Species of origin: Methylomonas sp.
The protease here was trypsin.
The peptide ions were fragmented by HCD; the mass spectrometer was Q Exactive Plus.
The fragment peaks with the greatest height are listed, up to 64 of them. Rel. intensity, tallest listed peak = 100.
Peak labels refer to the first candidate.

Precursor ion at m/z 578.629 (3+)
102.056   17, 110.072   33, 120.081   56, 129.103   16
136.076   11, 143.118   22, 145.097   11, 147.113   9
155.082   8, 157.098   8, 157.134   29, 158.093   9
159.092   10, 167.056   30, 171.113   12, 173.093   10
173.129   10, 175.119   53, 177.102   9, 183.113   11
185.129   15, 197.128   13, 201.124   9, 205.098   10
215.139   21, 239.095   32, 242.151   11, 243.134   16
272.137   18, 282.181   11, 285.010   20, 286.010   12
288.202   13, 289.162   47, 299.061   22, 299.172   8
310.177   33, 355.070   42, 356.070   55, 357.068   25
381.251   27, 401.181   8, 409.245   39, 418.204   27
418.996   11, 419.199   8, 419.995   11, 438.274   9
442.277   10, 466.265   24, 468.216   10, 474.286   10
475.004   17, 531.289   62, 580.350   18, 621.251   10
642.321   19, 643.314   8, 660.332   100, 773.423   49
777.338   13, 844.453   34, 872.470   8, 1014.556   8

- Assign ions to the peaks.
  y1 at 175.12, y2 at 289.16, y3 at 418.20, y4 at 531.29, y5 at 660.33, y6 at 773.42, y7 at 844.45, y9 at 1014.56, b2 at 205.10, b6 at 621.25, b8 at 777.34, y1-NH3 at 158.09, y2-NH3 at 272.14, y5-H2O at 642.32, y5-NH3 at 643.31, b4-H2O at 401.18, a2 at 177.10, internal GV-CO at 129.10, internal GL-CO at 143.12, internal GV at 157.10, internal LA-CO at 157.13, internal GL at 171.11, internal LA at 185.13, internal IE-CO at 215.14, internal GLA at 242.15, internal IE at 243.13, imm(E) at 102.06, imm(F) at 120.08

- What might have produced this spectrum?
  FGVDDSVGLAIELENR 0.99

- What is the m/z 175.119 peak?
  That's y1 at m/z 175.119, in other words the last residue (R), charge 1+.

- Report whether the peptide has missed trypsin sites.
  Missed cleavages: none.

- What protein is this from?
  Nitrite reductase large subunit (A1353_08805, A0A177MMA0, Methylomonas methanica), residues 648 to 663 (other genes whose proteins hold it: 3).